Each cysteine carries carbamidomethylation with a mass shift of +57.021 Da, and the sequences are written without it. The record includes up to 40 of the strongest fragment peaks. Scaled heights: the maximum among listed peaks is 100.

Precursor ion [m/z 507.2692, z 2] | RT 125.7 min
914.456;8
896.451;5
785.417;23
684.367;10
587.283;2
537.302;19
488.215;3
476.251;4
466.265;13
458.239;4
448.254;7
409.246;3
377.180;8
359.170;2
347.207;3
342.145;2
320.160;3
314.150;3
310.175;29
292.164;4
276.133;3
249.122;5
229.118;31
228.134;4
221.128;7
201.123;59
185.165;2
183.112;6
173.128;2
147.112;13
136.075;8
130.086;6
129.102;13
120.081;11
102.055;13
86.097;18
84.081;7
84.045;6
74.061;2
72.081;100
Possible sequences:
1) VETFAGVYK - 0.99
Modified residues: none
Formula: C48H72N10O14
Precursor mass error: +0.9 ppm
Explained intensity: 89%
Bonds covered: 8 of 8
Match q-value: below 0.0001
Taxon: Danio rerio
Order taken from the database: none
Interpreted peaks: 147.11 = y1; 310.18 = y2; 409.25 = y3; 466.27 = y4; 537.30 = y5; 684.37 = y6; 785.42 = y7; 914.46 = y8; 229.12 = b2; 129.10 = y1-H2O; 130.09 = y1-NH3; 292.16 = y2-H2O; 448.25 = y4-H2O; 896.45 = y8-H2O; 587.28 = b6-H2O; 201.12 = a2; 221.13 = int. TF-CO; 228.13 = int. AGV; 249.12 = int. TF; 276.13 = int. FAG; 320.16 = int. TFA; 377.18 = int. TFAG; 72.08 = imm(V); 74.06 = imm(T); 84.05 = imm(E-H2O); 84.08 = imm(K-NH3); 102.06 = imm(E); 120.08 = imm(F); 136.08 = imm(Y)

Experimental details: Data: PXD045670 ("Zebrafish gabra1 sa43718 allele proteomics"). The sample under study is from Danio rerio. The sample: material: whole brain homogenate. The peptides result from digestion with trypsin. Instrument for these spectra: Q Exactive.